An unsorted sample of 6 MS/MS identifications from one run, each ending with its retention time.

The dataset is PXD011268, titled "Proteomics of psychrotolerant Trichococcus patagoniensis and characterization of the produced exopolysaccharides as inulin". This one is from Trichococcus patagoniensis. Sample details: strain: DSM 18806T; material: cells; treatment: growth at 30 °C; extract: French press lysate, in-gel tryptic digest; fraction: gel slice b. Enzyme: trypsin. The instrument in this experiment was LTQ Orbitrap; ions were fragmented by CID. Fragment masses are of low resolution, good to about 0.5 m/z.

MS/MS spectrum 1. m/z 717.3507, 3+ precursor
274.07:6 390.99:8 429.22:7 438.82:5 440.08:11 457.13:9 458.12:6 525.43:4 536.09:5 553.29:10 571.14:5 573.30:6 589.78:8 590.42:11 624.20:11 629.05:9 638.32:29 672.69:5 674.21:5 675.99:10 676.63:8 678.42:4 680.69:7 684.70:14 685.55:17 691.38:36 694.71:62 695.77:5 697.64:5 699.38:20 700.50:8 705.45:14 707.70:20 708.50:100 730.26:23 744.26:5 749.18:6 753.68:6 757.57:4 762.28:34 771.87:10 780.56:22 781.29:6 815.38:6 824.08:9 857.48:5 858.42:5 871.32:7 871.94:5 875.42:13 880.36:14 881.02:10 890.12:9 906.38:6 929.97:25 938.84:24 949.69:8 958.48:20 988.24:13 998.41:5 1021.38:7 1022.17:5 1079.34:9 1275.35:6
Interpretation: SM(ox)GVTAEKDSGPVLATSNDVR (secure, 99%)
Peak assignments: 590.42: y5, 691.38: y6, 762.28: y7, 875.42: y8, 880.36: y17^2, 958.48: y19^2, 390.99: b4, 1079.34: b11, 638.32: b13^2, 694.71: b14^2, 938.84: b19^2, 573.30: y5-17, 857.48: y8-18, 771.87: b16-18^2, 730.26: y14^2 or b15^2, 929.97: y18^2 or b19-18^2
Eluted at 19.3 min

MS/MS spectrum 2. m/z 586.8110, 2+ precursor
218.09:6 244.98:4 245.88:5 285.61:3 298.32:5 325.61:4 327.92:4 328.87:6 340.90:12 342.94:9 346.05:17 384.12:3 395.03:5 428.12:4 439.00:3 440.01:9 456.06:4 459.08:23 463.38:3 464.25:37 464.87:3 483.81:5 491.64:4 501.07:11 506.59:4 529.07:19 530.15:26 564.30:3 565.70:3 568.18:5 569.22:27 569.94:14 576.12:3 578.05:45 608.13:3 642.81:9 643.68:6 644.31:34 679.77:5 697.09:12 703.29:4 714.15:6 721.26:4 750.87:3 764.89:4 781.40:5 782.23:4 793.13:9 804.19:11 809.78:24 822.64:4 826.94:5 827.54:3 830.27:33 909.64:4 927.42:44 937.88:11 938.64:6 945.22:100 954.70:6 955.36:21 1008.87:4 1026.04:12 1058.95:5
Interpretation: LNDWNALQAK (secure, 99%)
Peak assignments: 218.09: y2, 346.05: y3, 459.08: y4, 530.15: y5, 644.31: y6, 830.27: y7, 945.22: y8, 342.94: b3, 529.07: b4, 714.15: b6, 955.36: b8, 464.25: y8-18^2, 697.09: b6-17, 501.07: a4, 578.05: precursor-18^2
Eluted at 26.8 min

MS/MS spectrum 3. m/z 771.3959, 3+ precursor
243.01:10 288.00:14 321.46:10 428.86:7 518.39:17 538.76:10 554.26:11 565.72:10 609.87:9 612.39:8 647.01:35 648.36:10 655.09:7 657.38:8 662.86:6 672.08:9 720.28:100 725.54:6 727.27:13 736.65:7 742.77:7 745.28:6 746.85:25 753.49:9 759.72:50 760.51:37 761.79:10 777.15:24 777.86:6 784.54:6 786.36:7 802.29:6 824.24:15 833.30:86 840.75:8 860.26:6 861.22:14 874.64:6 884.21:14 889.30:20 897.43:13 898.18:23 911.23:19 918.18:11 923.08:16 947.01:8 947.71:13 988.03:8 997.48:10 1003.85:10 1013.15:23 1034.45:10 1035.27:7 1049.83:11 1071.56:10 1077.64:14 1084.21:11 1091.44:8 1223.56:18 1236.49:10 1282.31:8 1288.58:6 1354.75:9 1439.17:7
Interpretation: ILNKYLDSEFTDILEDDLR (secure, 99%)
Peak assignments: 288.00: y2, 518.39: y4, 647.01: y5, 1236.49: y10, 727.27: y12^2, 784.54: y13^2, 840.75: y14^2, 745.28: b6, 947.71: b8, 538.76: b9^2, 1223.56: b10, 612.39: b10^2, 662.86: b11^2, 720.28: b12^2, 777.15: b13^2, 833.30: b14^2, 898.18: b15^2, 1013.15: b17^2, 1071.56: y9-18, 609.87: y10-18^2
Eluted at 52.2 min

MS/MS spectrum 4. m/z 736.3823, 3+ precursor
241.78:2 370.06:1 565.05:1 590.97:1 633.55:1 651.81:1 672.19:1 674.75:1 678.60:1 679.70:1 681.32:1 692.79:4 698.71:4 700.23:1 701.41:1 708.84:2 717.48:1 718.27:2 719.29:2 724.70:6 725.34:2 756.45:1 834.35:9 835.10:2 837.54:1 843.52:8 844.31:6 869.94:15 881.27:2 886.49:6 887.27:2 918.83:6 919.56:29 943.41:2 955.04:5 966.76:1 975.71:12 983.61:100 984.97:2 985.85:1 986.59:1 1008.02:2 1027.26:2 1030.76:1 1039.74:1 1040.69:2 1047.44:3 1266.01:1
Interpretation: IQGAVAGVMISASHNPAGDNGIK (secure, 99%)
Peak assignments: 834.35: y17^2, 869.94: y18^2, 919.56: y19^2, 955.04: y20^2, 983.61: y21^2, 1047.44: y22^2, 698.71: y22^3, 692.79: y22-18^3
Eluted at 28.7 min

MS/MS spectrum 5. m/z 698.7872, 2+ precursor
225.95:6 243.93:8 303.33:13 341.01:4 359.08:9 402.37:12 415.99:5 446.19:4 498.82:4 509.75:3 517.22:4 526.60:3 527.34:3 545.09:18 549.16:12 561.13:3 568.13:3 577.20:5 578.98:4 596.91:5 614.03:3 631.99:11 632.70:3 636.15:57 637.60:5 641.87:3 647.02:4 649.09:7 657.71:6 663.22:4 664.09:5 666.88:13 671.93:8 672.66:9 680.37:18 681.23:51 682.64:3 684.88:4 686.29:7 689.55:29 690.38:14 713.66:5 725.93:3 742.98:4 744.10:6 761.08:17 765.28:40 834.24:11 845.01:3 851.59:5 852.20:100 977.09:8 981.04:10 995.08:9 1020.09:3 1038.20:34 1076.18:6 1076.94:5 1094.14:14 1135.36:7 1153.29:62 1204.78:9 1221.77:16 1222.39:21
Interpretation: NEDGESESM(ox)VQR (secure, 99%)
Peak assignments: 402.37: y3, 549.16: y4, 636.15: y5, 765.28: y6, 852.20: y7, 981.04: y8, 1038.20: y9, 1153.29: y10, 577.20: y10^2, 243.93: b2, 359.08: b3, 415.99: b4, 545.09: b5, 631.99: b6, 761.08: b7, 995.08: b9, 1094.14: b10, 1222.39: b11, 834.24: y7-18, 1135.36: y10-18, 225.95: b2-18, 341.01: b3-18, 614.03: b6-18, 742.98: b7-18, 744.10: b7-17, 977.09: b9-18, 1076.18: b10-18, 689.55: precursor-18^2
Eluted at 8.3 min

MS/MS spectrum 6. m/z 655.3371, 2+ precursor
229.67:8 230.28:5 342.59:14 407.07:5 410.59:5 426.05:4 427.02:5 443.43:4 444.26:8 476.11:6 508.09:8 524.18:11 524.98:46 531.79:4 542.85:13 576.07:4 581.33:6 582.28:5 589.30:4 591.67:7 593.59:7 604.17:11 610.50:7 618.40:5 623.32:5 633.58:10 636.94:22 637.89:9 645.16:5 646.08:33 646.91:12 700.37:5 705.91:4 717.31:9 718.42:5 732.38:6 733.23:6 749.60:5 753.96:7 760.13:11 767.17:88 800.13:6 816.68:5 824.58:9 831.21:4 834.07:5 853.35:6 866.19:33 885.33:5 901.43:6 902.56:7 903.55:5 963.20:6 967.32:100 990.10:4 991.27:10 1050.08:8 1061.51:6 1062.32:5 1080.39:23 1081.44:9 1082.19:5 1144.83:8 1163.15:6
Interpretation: DNITVYQESIK (secure, 99%)
Peak assignments: 476.11: y4, 604.17: y5, 767.17: y6, 866.19: y7, 967.32: y8, 1080.39: y9, 444.26: b4, 542.85: b5, 834.07: b7, 963.20: b8, 426.05: b4-18, 427.02: b4-17, 524.98: b5-18, 646.08: precursor-18^2, 1081.44: y9 isotope
Eluted at 24.6 min